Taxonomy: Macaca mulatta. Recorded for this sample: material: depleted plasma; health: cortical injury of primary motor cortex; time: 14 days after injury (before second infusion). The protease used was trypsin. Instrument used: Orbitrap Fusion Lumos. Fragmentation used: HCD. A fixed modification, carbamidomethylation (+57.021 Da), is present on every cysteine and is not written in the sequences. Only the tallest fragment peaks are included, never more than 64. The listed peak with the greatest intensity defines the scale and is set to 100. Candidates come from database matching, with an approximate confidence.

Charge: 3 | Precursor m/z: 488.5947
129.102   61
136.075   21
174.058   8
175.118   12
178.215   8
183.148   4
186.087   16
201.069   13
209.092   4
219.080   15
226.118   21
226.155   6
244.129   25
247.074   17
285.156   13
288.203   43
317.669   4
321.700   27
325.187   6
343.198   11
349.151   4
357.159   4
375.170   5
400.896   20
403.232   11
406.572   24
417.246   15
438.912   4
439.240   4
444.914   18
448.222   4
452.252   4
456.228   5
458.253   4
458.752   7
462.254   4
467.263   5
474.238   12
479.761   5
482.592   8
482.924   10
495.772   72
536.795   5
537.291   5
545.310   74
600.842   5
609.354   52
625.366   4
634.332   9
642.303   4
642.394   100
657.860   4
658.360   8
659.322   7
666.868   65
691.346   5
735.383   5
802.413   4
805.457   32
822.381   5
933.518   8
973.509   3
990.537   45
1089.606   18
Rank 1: MDKVGQYPKELR (0.99)
Modified residues: none; Theoretical neutral mass: 1462.7602 Da; Precursor error: +1.4 ppm; Intensity explained: 81%; Bonds covered: 10 of 11; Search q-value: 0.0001; Neutral mass: 1462.762 Da; Residues whose order the peaks leave open: P8-K9
Interpreted peaks:
* 642.394 = y5
* 545.310 = y9 2+
* 495.772 = y8 2+
* 666.868 = y11 2+
* 609.354 = y10 2+
* 990.537 = y8
* 288.203 = y2
* 805.457 = y6
* 321.700 = y5 2+
* 244.129 = int(DK)
* 406.572 = y10 3+
* 136.075 = immonium Y
* 444.914 = y11 3+
* 1089.606 = y9
* 247.074 = b2
* 186.087 = int(GQ)
* 417.246 = y3
* 219.080 = a2
* 285.156 = int(VGQ)
* 474.238 = b4
* 175.118 = y1
* 403.232 = y6 2+
* 343.198 = int(DKV)
* 482.924 = parent-H2O 3+ isotope
* 482.592 = parent-H2O 3+
* 658.360 = y11-NH3 2+
* 933.518 = y7
* 659.322 = b6
* 458.752 = y7-NH3 2+
* 226.155 = int(PK)
* 467.263 = y7 2+
* 822.381 = b7
* 456.228 = b4-H2O
* 536.795 = y9-NH3 2+
* 600.842 = y10-NH3 2+
* 375.170 = b3
* 357.159 = b3-H2O
* 657.860 = y11-H2O 2+
* 625.366 = y5-NH3
* 448.222 = int(VGQY)
* 349.151 = int(GQY)
* 458.253 = y7-H2O 2+
* 973.509 = y8-NH3